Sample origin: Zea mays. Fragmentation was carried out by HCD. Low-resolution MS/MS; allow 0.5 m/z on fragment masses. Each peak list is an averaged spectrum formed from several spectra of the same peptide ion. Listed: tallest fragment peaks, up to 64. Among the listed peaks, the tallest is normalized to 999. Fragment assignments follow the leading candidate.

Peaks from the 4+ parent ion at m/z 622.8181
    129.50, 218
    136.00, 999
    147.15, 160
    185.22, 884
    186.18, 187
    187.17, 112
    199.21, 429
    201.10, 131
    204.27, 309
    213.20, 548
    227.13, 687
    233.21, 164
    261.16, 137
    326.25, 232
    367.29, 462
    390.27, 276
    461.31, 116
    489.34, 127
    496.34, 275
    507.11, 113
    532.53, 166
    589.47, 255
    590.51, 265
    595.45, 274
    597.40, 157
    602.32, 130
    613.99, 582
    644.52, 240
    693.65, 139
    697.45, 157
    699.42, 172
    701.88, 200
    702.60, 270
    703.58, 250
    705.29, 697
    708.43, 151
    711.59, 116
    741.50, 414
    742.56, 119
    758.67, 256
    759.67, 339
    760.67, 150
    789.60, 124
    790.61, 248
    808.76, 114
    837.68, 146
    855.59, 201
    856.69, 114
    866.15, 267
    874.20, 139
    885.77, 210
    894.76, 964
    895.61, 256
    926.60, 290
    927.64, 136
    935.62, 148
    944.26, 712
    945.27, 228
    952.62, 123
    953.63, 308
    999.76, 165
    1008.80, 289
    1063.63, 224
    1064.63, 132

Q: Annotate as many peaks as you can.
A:
147.15	y1
204.27	y2
367.29	y3
496.34	y4
595.45	y5
708.43	y6
855.59	y7
926.60	y8
1063.63	y9
532.53	y9^2+
644.52	y11^2+
701.88	y12^2+
758.67	y13^2+
837.68	y15^2+
866.15	y16^2+
894.76	y17^2+
944.26	y18^2+
1008.80	y19^2+
705.29	y20^3+
759.67	y21^3+
213.20	b2
602.32	b5
999.76	y19-18^2+
185.22	a2
136.00	imm Y
856.69	y7 M+1
927.64	y8 M+1
1064.63	y9 M+1

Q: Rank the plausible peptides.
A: VLYPEVGGGTLDSHHAFIVEYGK (very strong)

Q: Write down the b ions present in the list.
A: b2 and b5.

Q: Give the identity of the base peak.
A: The peak at m/z 136.00 is imm Y: the immonium ion of tyrosine.